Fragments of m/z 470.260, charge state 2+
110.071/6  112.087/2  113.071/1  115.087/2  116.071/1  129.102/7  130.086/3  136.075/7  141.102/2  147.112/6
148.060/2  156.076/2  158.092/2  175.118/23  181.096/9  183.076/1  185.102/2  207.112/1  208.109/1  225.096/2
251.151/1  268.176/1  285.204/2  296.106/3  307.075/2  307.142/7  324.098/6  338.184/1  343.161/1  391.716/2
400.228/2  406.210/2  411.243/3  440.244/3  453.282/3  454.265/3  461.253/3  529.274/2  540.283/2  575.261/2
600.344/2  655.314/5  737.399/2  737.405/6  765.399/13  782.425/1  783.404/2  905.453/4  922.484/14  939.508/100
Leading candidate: KRDEVHR (high)
Calculated monoisotopic mass: 938.5046 Da; Intensity explained: 61%; Bonds covered: 5 of 6; Measured neutral mass: 938.505 Da; Order not fixed by the main ion series: V5-H6
Assigned peaks:
110.071 Imm-H
112.087 Imm-R-NH3
158.092 y1-NH3
175.118 y1
268.176 b2-NH3
285.204 b2
400.228 b3
406.210 y6++
411.243 y3
461.253 prec-H2O++
529.274 b4
540.283 y4
655.314 y5
737.405 a6
765.399 b6
939.508 prec

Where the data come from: Cleavage enzyme: trypsin. Data acquired on Q Exactive. Peaks come from MaxQuant's processed lists, in which most multiply charged fragments are given as 1+.